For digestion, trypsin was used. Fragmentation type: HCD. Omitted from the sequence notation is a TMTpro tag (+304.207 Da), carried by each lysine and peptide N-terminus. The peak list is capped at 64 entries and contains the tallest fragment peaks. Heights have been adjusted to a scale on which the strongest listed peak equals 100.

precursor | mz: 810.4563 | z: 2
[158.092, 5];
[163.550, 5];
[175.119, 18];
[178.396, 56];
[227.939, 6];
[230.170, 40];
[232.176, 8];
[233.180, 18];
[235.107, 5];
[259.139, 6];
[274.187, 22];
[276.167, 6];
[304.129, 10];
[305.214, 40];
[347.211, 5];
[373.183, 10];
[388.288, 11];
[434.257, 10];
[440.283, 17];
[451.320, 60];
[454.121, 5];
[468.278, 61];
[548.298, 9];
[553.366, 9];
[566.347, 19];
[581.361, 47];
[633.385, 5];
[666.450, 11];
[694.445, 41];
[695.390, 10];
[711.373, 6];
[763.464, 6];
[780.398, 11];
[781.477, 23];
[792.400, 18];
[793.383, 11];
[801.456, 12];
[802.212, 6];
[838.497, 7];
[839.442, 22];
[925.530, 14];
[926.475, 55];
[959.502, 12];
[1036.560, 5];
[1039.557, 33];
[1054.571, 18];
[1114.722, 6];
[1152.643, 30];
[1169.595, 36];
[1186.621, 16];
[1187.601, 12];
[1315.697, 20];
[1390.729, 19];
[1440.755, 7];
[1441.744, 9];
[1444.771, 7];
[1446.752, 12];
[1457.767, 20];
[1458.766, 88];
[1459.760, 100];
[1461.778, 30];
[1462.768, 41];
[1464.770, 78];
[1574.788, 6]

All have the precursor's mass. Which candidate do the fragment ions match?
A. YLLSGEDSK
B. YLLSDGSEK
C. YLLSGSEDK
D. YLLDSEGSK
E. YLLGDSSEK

Candidate C: YLLSGSEDK.

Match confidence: high
Peak assignments: y1 (451.32); y2 (566.35); y3 (695.39); y5 (839.44); y6 (926.48); y7 (1039.56); y8 (1152.64); b1 (468.28); b2 (581.36); b3 (694.45); b4 (781.48); b5 (838.50); b6 (925.53); b7 (1054.57); b8 (1169.60); b4-H2O (763.46); b7-H2O (1036.56); a1 (440.28); a2 (553.37); a3 (666.45); parent-H2O++ (801.46); tag ion (305.21)